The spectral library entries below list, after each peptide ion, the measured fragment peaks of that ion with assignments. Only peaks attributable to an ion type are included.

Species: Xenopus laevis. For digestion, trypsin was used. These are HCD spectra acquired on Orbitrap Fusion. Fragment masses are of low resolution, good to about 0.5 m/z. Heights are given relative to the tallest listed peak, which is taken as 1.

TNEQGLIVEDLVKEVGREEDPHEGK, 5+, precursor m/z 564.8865
129.04, 0.80 y1-18
187.15, 0.40 y2-17
199.16, 0.26 b2-17
216.20, 0.27 b2
284.23, 1.00 y5^2
333.19, 0.25 y3
345.13, 0.28 b3
530.21, 0.19 b5
549.24, 0.23 y5-18 or y9^2
567.21, 0.84 y5
568.23, 0.25 y5 M+1
613.03, 0.25 y16^3
626.36, 0.25 b6-17
689.17, 0.60 y18^3
755.49, 0.30 y13^2
983.70, 0.20 y17^2
1033.25, 0.20 y18^2
Confidence: 0.99

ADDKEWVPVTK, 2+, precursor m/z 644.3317
129.07, 0.50 y1-18
147.10, 0.32 y1
187.18, 0.11 b2
230.14, 0.09 y2-18
248.17, 0.37 y2
430.16, 0.12 b4
444.30, 1.00 y4
445.22, 0.21 y4 M+1
471.29, 0.12 b8^2
541.21, 0.11 b5-18
543.27, 0.14 y5
551.37, 0.31 y9^2
559.22, 0.18 b5
729.34, 0.19 y6
730.31, 0.11 y6 M+1
745.20, 0.11 b6
844.32, 0.20 b7
858.40, 0.23 y7
859.43, 0.16 y7 M+1
Confidence: 0.99

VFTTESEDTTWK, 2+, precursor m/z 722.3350
120.20, 0.34 immonium F
129.11, 0.65 y1-18
147.15, 0.23 y1
219.14, 1.00 a2
247.05, 0.47 b2
333.13, 0.19 y2
548.46, 0.56 y9^2
713.44, 0.27 precursor-18^2
866.34, 0.49 y7
867.37, 0.26 y7 M+1
995.38, 0.39 y8
996.40, 0.25 y8 M+1
1096.48, 0.38 y9
1097.37, 0.34 y9 M+1
1197.50, 0.78 y10
1198.48, 0.54 y10 M+1
Confidence: 0.99

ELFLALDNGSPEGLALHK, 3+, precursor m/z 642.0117
120.24, 0.59 immonium F
129.10, 0.46 y1-18
199.13, 0.65 y3^2
215.13, 1.00 a2
243.12, 0.52 b2
284.11, 0.42 y2
372.22, 0.33 b3-18
390.22, 0.34 b3
397.26, 0.37 y3
432.76, 0.66 y8^2
468.22, 0.47 y4
485.23, 0.32 b4-18
556.21, 0.20 b5-18
581.37, 0.22 y5
638.23, 0.22 y6
702.82, 0.26 y14-17^2 or y14-18^2
711.41, 0.36 y14^2
841.53, 0.20 y16^2
864.46, 1.00 y8
951.41, 0.23 y9
1008.57, 0.29 y10
Confidence: 0.99

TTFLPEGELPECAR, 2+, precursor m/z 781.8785
157.06, 0.13 y1-18
174.97, 0.14 a2 or y1
185.11, 0.23 b2-18
203.14, 0.10 b2
332.11, 0.43 b3-18
350.16, 0.25 b3
435.23, 0.11 a4
575.15, 0.11 y5
688.30, 0.15 y6
689.36, 0.13 b6
874.47, 0.18 y8
1003.40, 0.18 y9
1004.43, 0.10 y9 M+1
1100.41, 1.00 y10
1101.43, 0.69 y10 M+1
Confidence: 0.99